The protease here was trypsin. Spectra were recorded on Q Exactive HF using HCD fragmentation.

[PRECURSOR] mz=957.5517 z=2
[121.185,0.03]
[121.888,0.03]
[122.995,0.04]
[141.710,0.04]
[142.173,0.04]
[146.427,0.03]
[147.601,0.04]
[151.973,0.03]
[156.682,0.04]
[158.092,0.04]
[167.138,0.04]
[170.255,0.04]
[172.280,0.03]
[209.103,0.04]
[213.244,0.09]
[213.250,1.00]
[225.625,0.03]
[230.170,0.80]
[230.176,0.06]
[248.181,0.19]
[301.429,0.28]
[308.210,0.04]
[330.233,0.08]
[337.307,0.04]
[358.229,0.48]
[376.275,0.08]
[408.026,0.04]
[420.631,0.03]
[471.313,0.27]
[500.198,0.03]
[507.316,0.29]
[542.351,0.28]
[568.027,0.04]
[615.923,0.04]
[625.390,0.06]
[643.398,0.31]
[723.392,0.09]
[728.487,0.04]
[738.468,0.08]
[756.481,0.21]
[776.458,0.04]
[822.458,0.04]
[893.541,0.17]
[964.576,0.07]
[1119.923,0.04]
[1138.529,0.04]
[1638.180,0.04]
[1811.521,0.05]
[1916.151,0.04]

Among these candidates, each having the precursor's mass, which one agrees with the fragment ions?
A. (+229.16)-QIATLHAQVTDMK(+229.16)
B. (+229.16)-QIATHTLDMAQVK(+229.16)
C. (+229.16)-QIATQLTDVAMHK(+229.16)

Answer: A ((+229.16)-QIATLHAQVTDMK(+229.16)). The b and y ion matches total 11 for A, 5 for B and 5 for C.

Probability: 0.99
Peak labels:
| m/z | ion |
|---|---|
| 209.10 | HA internal |
| 230.17 | intact tag |
| 330.23 | a1 |
| 358.23 | b1 |
| 376.28 | y1 |
| 471.31 | b2 |
| 507.32 | y2 |
| 542.35 | b3 |
| 625.39 | b4-H2O |
| 643.40 | b4 |
| 723.39 | y4 |
| 728.49 | a5 |
| 738.47 | b5-H2O |
| 756.48 | b5 |
| 822.46 | y5 |
| 893.54 | b6 |
| 964.58 | b7 |